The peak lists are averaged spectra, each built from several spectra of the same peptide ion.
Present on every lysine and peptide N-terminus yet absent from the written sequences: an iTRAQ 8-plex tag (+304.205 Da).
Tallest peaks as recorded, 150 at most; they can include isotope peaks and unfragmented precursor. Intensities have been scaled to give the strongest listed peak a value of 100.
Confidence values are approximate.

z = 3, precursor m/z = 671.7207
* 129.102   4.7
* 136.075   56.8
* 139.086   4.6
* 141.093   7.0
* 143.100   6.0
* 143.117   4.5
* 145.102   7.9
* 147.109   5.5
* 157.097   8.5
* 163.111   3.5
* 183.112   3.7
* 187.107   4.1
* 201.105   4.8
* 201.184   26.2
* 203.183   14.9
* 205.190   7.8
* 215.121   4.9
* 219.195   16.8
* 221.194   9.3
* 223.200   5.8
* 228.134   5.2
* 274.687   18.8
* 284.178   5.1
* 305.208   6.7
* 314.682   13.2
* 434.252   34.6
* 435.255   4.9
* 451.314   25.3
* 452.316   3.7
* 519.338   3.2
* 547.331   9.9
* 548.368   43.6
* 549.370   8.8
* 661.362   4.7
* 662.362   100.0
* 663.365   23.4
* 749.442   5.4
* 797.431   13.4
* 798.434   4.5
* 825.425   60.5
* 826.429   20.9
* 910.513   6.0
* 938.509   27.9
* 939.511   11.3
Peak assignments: internal VG-CO (129.102) | Imm-Y (136.075) | internal VG (157.097) | internal VS (187.107) | internal VGA (228.134) | y2++ (274.687) | whole tag (305.208) | b1 (434.252) | b1 13C (435.255) | y1 (451.314) | y1 13C (452.316) | a2 (519.338) | b2 (547.331) | y2 (548.368) | y2 13C (549.370) | b3 (662.362) | b3 13C (663.365) | y4 (749.442) | a4 (797.431) | a4 13C (798.434) | b4 (825.425) | b4 13C (826.429) | a5 (910.513) | b5 (938.509) | b5 13C (939.511)
Matches:
1. ELDYLVGAVSNPK (99%)
Monoisotopic mass: 2012.1404 Da; Intensity explained: 77%; Bonds covered: 8 of 12

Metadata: The biological material was derived from Arabidopsis thaliana. The data were collected using HCD fragmentation.